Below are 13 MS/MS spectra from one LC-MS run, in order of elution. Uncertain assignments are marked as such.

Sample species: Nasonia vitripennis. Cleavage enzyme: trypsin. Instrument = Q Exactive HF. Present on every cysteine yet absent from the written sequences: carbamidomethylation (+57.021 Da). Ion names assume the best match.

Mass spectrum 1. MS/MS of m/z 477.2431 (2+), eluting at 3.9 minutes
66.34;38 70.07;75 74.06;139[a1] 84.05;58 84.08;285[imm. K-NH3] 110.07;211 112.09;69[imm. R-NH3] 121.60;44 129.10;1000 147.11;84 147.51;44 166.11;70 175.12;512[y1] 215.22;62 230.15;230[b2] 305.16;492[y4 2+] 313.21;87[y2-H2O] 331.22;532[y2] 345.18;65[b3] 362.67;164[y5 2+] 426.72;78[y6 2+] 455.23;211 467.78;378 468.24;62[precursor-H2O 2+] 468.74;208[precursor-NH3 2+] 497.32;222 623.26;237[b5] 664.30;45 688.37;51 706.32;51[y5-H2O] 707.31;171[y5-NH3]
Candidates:
#1 TKDYDRR, probability 0.85
#2 something else, probability 0.15

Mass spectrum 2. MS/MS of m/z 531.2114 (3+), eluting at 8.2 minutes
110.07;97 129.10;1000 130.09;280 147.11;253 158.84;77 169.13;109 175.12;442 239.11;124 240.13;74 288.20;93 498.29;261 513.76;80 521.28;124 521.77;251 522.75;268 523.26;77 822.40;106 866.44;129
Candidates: unassigned

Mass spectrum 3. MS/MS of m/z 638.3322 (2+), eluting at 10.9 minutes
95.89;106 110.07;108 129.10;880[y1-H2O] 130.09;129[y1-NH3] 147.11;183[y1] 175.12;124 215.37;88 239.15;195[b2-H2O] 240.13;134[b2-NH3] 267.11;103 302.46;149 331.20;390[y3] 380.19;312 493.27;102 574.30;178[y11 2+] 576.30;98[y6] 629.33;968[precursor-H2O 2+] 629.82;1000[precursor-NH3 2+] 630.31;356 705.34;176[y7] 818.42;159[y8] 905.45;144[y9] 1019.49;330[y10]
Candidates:
#1 QKNSIESSAPSK, probability 0.99

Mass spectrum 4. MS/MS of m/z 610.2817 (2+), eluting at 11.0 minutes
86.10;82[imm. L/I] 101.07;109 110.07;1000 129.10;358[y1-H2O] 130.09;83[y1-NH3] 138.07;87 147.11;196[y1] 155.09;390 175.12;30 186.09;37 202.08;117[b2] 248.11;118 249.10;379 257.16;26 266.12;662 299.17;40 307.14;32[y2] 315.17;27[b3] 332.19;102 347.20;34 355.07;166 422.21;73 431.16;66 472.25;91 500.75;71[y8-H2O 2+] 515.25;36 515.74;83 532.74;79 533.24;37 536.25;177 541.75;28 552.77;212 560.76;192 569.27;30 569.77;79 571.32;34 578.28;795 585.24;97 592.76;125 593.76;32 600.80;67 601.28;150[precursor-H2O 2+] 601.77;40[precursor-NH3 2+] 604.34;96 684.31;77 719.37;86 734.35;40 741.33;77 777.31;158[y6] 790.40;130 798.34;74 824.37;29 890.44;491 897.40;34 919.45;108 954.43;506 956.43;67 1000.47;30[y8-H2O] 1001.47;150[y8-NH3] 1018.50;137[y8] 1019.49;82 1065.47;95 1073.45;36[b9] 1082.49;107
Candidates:
#1 SNLKPDEECK, probability 0.45
#2 something else, probability 0.55

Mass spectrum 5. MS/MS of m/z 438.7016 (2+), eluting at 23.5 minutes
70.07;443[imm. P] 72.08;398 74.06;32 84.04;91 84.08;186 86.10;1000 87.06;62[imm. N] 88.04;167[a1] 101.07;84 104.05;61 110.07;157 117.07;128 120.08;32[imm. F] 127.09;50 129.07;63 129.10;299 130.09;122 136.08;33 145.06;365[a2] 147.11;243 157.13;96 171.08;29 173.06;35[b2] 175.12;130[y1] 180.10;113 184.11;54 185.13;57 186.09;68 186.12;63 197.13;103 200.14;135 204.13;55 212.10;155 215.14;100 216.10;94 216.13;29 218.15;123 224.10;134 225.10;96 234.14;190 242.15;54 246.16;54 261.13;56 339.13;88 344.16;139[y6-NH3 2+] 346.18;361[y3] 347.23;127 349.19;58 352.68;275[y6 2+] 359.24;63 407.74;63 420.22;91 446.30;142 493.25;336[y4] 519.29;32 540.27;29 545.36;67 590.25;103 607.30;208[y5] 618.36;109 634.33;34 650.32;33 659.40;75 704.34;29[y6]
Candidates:
#1 DGPNFGNR, probability 0.80
#2 something else, probability 0.20
Looks chimeric with: SGANVVLSK, 2+, precursor 437.75. Ions: y1 147.11, b3 216.10, y2 234.14, y3 347.23, y4 446.30, y5 545.36, y6 659.40

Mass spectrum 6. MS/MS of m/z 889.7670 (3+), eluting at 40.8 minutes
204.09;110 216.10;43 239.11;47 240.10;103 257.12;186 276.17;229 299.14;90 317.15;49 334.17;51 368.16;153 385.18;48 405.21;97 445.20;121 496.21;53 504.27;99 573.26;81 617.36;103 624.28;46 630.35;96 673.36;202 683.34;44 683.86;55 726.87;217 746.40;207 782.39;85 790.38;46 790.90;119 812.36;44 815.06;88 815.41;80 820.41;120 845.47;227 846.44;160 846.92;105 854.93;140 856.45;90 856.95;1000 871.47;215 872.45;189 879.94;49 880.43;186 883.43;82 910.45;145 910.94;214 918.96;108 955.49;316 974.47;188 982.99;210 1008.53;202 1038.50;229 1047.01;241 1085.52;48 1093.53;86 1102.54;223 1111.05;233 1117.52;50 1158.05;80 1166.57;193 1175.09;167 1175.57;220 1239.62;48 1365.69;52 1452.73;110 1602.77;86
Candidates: no confident match

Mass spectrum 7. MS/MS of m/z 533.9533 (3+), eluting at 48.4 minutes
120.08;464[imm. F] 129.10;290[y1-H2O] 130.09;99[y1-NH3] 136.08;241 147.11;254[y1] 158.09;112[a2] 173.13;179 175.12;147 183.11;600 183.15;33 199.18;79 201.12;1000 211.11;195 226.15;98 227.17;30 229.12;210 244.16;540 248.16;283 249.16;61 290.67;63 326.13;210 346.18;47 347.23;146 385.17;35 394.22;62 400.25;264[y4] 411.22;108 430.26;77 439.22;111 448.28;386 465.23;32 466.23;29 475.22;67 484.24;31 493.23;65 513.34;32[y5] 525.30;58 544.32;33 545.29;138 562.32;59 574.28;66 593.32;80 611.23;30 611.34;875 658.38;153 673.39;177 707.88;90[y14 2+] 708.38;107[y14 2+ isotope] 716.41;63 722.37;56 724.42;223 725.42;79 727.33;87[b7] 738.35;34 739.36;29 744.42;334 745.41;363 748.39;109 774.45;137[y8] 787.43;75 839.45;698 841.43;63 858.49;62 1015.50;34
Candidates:
#1 NACRPGAVGGFLPGVK, probability 0.85
#2 something else, probability 0.15
Looks chimeric with: KIVSSTGALSLDSVPK, 3+, precursor 534.64. Ions: y2 244.16, y5 545.29, y6 658.38, b7 673.39, b8 744.42, y7 745.41, y8 858.49

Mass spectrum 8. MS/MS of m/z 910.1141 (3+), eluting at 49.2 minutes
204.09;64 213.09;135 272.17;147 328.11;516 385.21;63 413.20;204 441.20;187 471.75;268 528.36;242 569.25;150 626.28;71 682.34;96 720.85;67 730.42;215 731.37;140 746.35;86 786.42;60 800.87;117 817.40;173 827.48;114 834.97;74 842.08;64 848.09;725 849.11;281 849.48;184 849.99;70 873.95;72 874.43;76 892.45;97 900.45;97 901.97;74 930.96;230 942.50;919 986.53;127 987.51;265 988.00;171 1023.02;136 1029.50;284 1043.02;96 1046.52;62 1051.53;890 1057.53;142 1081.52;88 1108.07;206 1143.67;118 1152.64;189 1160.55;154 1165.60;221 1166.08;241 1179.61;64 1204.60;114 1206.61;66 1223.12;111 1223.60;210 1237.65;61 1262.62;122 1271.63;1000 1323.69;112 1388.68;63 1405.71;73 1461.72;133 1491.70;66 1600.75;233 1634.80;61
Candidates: no reliable match
Some peaks fit a peptide that may have been co-isolated: GQPDDIGAINLGDEKFDPDSDKKPR, 3+, precursor 909.78. Ions: y2 272.17, y4 528.36, b6 626.28, y6 730.42, y8 942.50, y9 1057.53, y10 1204.60

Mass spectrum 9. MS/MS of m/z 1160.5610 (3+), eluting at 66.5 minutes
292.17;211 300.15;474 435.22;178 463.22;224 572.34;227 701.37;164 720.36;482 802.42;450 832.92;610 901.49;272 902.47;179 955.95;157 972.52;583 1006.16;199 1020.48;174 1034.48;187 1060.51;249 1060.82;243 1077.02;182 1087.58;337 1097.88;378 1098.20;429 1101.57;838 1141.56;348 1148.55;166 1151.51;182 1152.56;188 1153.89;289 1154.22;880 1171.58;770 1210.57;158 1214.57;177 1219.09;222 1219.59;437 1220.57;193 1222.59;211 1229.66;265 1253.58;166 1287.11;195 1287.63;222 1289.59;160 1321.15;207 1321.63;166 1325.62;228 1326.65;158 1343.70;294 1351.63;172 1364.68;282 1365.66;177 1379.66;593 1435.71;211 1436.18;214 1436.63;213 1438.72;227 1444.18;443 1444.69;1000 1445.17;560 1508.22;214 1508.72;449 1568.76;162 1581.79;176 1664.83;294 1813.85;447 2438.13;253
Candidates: unassigned

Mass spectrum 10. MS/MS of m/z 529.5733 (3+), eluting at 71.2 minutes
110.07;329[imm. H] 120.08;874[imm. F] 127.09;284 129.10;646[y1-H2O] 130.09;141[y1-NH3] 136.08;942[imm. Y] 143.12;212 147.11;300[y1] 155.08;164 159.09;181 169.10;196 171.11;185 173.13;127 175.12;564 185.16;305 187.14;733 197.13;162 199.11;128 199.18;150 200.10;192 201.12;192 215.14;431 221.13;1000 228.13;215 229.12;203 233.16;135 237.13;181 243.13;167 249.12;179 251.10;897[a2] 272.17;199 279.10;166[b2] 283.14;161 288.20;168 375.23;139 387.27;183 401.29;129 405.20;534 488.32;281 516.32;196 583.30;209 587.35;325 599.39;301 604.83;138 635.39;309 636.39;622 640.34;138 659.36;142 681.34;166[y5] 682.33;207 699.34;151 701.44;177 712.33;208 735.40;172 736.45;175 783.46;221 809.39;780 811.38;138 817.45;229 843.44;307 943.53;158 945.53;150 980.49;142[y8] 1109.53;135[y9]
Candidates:
#1 DYAQEAVEYFSHK, probability 0.65
#2 something else, probability 0.35

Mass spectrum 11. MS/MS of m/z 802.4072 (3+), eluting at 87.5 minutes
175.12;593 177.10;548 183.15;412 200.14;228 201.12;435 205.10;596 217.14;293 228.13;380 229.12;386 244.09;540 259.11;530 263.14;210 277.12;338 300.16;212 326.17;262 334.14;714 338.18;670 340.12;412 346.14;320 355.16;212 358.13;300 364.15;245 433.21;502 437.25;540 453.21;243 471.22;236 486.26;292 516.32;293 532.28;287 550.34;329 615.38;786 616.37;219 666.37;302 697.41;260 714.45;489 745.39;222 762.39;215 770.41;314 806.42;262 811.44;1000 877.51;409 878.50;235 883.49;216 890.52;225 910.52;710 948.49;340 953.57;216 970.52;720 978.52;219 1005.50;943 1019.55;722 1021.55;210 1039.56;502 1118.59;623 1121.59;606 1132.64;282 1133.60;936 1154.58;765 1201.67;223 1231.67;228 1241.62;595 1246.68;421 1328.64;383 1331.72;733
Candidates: no confident match

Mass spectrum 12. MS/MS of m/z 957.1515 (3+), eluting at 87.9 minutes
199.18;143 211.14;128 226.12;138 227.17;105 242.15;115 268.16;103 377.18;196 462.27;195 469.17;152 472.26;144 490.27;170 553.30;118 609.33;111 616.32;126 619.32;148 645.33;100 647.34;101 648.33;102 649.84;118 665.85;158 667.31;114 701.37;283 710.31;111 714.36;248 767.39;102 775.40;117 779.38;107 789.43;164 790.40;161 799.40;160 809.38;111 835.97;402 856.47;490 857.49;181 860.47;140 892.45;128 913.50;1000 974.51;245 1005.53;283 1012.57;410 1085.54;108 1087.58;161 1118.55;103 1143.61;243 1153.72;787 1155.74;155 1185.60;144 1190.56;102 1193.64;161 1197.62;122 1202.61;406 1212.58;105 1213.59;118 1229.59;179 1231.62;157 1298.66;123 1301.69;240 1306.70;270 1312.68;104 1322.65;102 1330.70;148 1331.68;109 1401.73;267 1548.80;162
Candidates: not identified
Some peaks fit a peptide that may have been co-isolated: ILNGELDHLPEVAFYM(+15.99)VGPIEEVAAK, 3+, precursor 957.49. Ions: b2 227.17, y8 856.47, b8 892.45, y9 913.50, b9 1005.53, y10 1012.57, b12 1330.70, b13 1401.73, b14 1548.80

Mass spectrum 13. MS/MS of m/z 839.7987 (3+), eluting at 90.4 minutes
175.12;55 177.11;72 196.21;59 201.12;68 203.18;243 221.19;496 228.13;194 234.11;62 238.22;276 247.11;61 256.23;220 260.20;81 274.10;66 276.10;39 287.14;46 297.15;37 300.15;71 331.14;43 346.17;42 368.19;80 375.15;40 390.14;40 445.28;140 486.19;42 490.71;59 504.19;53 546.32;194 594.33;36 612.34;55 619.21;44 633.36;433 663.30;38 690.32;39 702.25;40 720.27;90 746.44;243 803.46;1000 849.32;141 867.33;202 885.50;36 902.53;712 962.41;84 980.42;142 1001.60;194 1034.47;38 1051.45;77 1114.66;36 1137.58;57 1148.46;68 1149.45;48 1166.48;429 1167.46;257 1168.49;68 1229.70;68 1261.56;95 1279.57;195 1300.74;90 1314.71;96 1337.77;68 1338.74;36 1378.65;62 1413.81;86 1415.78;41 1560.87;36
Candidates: no reliable match